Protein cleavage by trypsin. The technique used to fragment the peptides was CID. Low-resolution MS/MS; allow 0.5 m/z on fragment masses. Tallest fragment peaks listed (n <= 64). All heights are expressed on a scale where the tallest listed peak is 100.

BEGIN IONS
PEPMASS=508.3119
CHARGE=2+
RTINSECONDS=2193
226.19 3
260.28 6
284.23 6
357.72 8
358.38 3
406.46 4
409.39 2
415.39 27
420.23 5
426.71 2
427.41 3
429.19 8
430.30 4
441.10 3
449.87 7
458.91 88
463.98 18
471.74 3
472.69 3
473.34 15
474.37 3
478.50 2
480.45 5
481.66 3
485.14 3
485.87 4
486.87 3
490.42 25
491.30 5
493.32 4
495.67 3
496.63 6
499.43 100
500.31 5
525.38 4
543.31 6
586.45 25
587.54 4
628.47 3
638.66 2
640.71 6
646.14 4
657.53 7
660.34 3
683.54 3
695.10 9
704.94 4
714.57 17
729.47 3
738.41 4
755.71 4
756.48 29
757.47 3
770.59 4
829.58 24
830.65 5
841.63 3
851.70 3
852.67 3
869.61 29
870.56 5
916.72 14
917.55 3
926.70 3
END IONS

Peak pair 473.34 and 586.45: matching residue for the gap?
The gap amounts to 113.11; the matching residue is leucine or isoleucine (L/I) at residue mass 113.08.

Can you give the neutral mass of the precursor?
Take the m/z, subtract 1.00728, multiply what remains by 2, and you get 1014.609 Da.

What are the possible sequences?
VSDKINVIK (confident)

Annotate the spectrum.
- y2, 260.28
- b3-H2O, 284.23
- y6^2, 357.72
- y7^2, 415.39
- b4, 430.30
- y8^2, 458.91
- y4, 473.34
- y4 13C, 474.37
- prec-H2O^2, 499.43
- b5-H2O, 525.38
- b5, 543.31
- y5, 586.45
- y5 13C, 587.54
- b6, 657.53
- y6, 714.57
- b7-H2O, 738.41
- b7, 756.48
- b7 13C, 757.47
- y7, 829.58
- y7 13C, 830.65
- a8, 841.63
- b8, 869.61
- b8 13C, 870.56
- y8, 916.72
- y8 13C, 917.55

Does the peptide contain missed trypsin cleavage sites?
Missed after K4; count 1.

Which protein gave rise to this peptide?
Phosphoglycerate kinase (pgk, A6QF82), residues 203 to 211.

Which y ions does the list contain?
y2, y4, y5, y6, y7 and y8.

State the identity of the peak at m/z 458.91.
The identity of the m/z 458.91 peak is y8^2: the last 8 residues (SDKINVIK), charge 2+.